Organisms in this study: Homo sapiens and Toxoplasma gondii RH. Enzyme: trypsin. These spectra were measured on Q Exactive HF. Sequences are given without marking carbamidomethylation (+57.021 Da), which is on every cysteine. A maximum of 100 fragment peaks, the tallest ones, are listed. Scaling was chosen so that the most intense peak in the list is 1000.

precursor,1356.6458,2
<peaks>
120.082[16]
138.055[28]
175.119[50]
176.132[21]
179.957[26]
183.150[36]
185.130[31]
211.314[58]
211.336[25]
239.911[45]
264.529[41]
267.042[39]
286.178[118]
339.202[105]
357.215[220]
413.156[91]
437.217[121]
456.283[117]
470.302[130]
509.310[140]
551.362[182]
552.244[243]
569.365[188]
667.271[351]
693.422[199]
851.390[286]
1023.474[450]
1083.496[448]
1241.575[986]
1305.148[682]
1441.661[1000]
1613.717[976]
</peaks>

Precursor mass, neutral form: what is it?
2711.277 Da, from (m/z − 1.00728) × 2.

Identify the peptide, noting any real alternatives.
LATALVAAMQEGDAEAFTAALDDFDR, high, 99%

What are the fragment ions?
120.082 [imm. F], 175.119 [y1], 185.130 [b2], 286.178 [b3], 339.202 [b4-H2O], 357.215 [b4], 437.217 [y3], 470.302 [b5], 551.362 [b6-H2O], 552.244 [y4], 569.365 [b6], 667.271 [y5], 693.422 [b8-H2O], 851.390 [y7], 1023.474 [y9], 1241.575 [y11], 1441.661 [y13], 1613.717 [y15]

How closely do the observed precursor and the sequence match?
Since the calculated m/z is 1356.6447, the error works out to +0.8 ppm.

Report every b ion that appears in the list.
b2, b3, b4, b5 and b6.

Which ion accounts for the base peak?
You are looking at y13 at m/z 1441.661, which corresponds to the last 13 residues (AEAFTAALDDFDR), charge 1+.

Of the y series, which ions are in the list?
y1, y3, y4, y5, y7, y9, y11, y13 and y15.